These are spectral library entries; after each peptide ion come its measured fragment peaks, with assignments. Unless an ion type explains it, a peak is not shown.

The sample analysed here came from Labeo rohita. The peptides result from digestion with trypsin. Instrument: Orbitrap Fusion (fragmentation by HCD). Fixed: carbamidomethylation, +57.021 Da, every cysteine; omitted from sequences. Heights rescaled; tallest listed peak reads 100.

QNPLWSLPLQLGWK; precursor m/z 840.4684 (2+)
129.101,17 (y(1)-H2O+)
147.111,13 (y(1)+)
159.090,15 (W immonium)
183.147,32 (int(PL-CO))
211.142,19 (int(PL))
225.096,29 (b(2)-H2O+)
226.080,28 (b(2)-NH3+)
243.106,39 (b(2)+)
323.133,47 (b(3)-NH3+)
340.155,18 (b(3)+)
390.211,24 (y(3)+)
397.219,17 (int(PLW))
436.217,24 (b(4)-NH3+)
503.295,16 (y(4)+)
831.463,14 (precursor-H2O++)
954.565,23 (y(8)+)
1041.599,100 (y(9)+)
1227.671,68 (y(10)+)
1437.802,37 (y(12)+)
How sure: 0.99

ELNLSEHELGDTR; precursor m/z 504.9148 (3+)
102.054,15 (a(1)+)
110.070,30 (H immonium)
175.118,21 (y(1)+)
215.138,47 (a(2)+)
225.122,12 (b(2)-H2O+)
243.132,7 (b(2)+)
276.165,100 (y(2)+)
339.165,28 (b(3)-H2O+)
354.138,9 (int(SEH))
414.202,22 (y(7)++)
448.214,17 (y(4)+)
483.180,9 (int(SEHE))
522.241,18 (y(9)++)
561.293,18 (y(5)+)
578.780,10 (y(10)++)
627.286,6 (y(11)-NH3++)
635.800,10 (y(11)++)
690.337,23 (y(6)+)
827.401,15 (y(7)+)
1043.473,10 (y(9)+)
How sure: 0.99

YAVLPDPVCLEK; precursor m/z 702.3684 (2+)
102.054,4 (E immonium)
129.101,16 (y(1)-H2O+)
130.085,6 (y(1)-NH3+)
133.042,3 (C(cam) immonium)
136.074,35 (Y immonium)
143.116,6 (int(AV-CO))
147.112,9 (y(1)+)
169.133,3 (int(PV-CO))
171.112,5 (int(AV))
183.148,5 (int(LP-CO))
185.090,6 (int(PD-CO))
185.163,8 (int(VL-CO))
197.127,5 (int(PV))
207.111,25 (a(2)+)
211.142,4 (int(LP))
213.085,8 (int(PD))
213.158,4 (int(VL))
235.106,90 (b(2)+)
258.143,4 (y(2)-H2O+)
284.193,3 (int(AVL))
334.174,61 (b(3)+)
357.159,4 (int(PVC))
409.204,4 (int(PDPV))
479.236,15 (y(8)++)
535.779,4 (y(9)++)
549.268,14 (y(4)+)
682.315,6 (int(PDPVCL))
745.386,59 (y(6)+)
860.417,10 (y(7)+)
957.466,100 (y(8)+)
1070.549,19 (y(9)+)
1152.590,5 (y(10)-NH3+)
1169.617,8 (y(10)+)
How sure: 0.99